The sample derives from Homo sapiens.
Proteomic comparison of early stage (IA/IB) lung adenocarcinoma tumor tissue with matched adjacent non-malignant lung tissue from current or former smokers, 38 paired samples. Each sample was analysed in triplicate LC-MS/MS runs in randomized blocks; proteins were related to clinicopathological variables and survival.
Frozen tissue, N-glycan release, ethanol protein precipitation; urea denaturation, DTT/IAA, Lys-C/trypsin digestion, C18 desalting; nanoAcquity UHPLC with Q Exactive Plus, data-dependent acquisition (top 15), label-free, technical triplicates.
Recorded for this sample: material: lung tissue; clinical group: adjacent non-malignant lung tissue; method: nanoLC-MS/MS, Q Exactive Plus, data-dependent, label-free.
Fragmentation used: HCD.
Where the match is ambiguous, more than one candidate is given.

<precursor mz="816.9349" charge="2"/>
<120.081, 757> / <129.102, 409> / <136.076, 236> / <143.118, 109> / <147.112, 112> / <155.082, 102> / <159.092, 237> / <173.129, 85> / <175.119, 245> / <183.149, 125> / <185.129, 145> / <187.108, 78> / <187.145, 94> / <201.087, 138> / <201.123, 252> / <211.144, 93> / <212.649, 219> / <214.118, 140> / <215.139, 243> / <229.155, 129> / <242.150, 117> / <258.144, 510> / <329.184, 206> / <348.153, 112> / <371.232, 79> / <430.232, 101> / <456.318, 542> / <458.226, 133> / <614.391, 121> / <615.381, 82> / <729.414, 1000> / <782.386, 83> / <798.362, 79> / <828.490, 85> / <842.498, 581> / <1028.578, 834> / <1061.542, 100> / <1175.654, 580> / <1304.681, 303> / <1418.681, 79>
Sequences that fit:
  SGIAEFWIN[Deamidated]GTPLVK | near certain
Chemical formula: C77H117N17O22; Mass error: -0.4 ppm; Matched intensity: 75%; Bond coverage: 9 of 14; Protein match: Serum amyloid P-component (APCS, P02743); Measured neutral mass: 1631.855 Da; Residues the ladder does not order: S1-I3, G10-T11, P12-V14
Peak assignments:
ion	m/z
y1	147.112
y4	456.318
y6	614.391
y7	729.414
y8	842.498
y9	1028.578
y10	1175.654
y11	1304.681
b3	258.144
b4	329.184
b5	458.226
y1-H2O	129.102
y2-NH3	229.155
a5	430.232
PL-CO internal	183.149
IA internal	185.129
AE internal	201.087
PL internal	211.144
GIA internal	242.150
AEF internal	348.153
imm. F	120.081
imm. W	159.092